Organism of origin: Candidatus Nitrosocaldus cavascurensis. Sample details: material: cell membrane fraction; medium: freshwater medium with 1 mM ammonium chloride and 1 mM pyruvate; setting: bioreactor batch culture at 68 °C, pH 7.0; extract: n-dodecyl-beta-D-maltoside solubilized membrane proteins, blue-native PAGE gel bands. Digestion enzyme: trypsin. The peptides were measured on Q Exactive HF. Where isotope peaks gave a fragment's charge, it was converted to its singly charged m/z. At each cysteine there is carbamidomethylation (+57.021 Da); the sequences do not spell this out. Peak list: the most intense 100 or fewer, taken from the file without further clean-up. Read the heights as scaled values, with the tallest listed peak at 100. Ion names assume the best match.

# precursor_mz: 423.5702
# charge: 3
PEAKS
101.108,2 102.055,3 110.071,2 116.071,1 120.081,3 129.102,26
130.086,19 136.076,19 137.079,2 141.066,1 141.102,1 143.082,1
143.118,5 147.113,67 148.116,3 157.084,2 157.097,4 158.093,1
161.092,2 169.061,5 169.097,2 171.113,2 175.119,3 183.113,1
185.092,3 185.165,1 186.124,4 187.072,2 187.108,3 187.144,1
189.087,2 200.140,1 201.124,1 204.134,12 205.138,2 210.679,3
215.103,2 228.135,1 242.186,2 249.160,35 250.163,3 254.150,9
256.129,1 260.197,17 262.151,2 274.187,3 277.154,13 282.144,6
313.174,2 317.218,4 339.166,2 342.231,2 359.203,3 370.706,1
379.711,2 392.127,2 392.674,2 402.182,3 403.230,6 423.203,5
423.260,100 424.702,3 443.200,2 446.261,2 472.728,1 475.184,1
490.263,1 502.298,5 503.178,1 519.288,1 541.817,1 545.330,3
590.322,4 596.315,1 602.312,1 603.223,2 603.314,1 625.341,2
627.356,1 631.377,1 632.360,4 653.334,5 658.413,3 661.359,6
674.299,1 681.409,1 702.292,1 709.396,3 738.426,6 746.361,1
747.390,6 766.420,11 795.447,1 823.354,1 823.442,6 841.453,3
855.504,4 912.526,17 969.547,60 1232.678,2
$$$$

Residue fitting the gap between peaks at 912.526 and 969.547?
The residue mass of glycine (G) is 57.021, which matches the gap of 57.021.

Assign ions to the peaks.
101.108 immonium K
102.055 a1+
129.102 y1-H2O+
130.086 y1-NH3+
143.118 internal GI-CO
147.113 y1+
148.116 y1+ isotope
169.061 b2-H2O+
171.113 internal GI
186.124 y2-H2O+
187.072 b2+
187.108 y2-NH3+
204.134 y2+
205.138 y2+ isotope
228.135 internal GIG
282.144 b3-H2O+
317.218 y3+
339.166 b4-H2O+
342.231 y6++
541.817 y11++
855.504 y8+
912.526 y9+
969.547 y10+

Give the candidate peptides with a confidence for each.
  EGIGGGDRPLLGK, very high

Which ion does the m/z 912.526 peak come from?
The peak at m/z 912.526 belongs to y9+, i.e. the last 9 residues (GGDRPLLGK), charge 1+.

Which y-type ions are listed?
y1, y2, y3, y6, y8, y9, y10 and y11.